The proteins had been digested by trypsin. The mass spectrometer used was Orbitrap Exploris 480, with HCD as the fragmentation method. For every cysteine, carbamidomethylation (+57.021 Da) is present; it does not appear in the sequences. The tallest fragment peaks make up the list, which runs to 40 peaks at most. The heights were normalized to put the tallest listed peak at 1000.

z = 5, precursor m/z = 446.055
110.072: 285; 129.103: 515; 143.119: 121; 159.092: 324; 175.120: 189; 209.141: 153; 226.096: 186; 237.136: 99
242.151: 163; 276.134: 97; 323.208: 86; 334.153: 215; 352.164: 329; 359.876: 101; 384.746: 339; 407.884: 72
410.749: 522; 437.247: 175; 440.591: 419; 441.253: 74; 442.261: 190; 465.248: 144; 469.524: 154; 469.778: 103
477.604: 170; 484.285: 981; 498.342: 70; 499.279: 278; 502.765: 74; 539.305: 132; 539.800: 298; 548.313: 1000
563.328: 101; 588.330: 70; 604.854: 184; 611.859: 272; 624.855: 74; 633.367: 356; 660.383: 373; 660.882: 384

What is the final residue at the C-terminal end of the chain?
Arginine, i.e. R.

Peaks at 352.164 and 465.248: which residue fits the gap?
The two peaks differ by 113.084; this matches leucine or isoleucine (L/I), residue mass 113.084.

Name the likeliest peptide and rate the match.
HVDLKWQPPKNDGGRPILR, 99%

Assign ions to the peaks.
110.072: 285 immonium H; 129.103: 515 n/a; 143.119: 121 n/a; 159.092: 324 immonium W; 175.120: 189 y1; 209.141: 153 a2; 226.096: 186 n/a; 237.136: 99 b2
242.151: 163 n/a; 276.134: 97 n/a; 323.208: 86 internal PPK; 334.153: 215 b3-H2O; 352.164: 329 b3; 359.876: 101 n/a; 384.746: 339 y7++; 407.884: 72 n/a
410.749: 522 n/a; 437.247: 175 n/a; 440.591: 419 y12+++; 441.253: 74 n/a; 442.261: 190 y8++; 465.248: 144 b4; 469.524: 154 n/a; 469.778: 103 n/a
477.604: 170 n/a; 484.285: 981 n/a; 498.342: 70 y4; 499.279: 278 y9++; 502.765: 74 b8++; 539.305: 132 n/a; 539.800: 298 n/a; 548.313: 1000 n/a
563.328: 101 y10++; 588.330: 70 n/a; 604.854: 184 n/a; 611.859: 272 y11++; 624.855: 74 n/a; 633.367: 356 n/a; 660.383: 373 y12++; 660.882: 384 y12++ 13C

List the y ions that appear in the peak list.
y1, y4, y7, y8, y9, y10, y11 and y12.

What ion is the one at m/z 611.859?
m/z 611.859 is y11++: the last 11 residues (PKNDGGRPILR), charge 2+.